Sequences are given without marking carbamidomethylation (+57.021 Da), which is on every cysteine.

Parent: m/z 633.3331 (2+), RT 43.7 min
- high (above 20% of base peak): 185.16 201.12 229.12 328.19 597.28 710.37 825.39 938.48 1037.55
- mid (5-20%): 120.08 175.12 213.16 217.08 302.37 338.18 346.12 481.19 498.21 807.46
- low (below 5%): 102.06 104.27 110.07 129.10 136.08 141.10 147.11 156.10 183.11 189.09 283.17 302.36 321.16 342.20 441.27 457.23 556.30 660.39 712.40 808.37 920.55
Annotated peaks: y1 +R (175.12), y2 +Y (338.18), y3 +C (498.21), y4 +V (597.28), y5 +L (710.37), y6 +D (825.39), y7 +L (938.48), y8 +V (1037.55), b2 +DI (229.12), b3 +V (328.19), b4 +L (441.27), b5 +D (556.30), y2-NH3 (321.16), y3-NH3 (481.19), y6-NH3 (808.37), a2 (201.12), internal-IV-CO (185.16), internal-IV (213.16), internal-LDL (342.20), Imm-Y (136.08)
Match: DIVLDLVCYR, 50%; else DIVIDLVCYR, 50%
Neutral mass: 1264.652 Da

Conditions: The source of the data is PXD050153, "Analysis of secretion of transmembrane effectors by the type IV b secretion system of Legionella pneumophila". Sample organism: Legionella pneumophila. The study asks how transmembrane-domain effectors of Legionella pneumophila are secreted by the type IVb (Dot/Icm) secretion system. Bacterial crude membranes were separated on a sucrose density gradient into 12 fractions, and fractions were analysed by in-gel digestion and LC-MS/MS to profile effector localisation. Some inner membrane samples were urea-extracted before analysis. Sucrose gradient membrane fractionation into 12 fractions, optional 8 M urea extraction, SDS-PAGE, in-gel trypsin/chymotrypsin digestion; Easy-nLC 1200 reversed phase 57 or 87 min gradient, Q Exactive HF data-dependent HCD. The proteins underwent trypsin digestion. Fragmentation technique: HCD.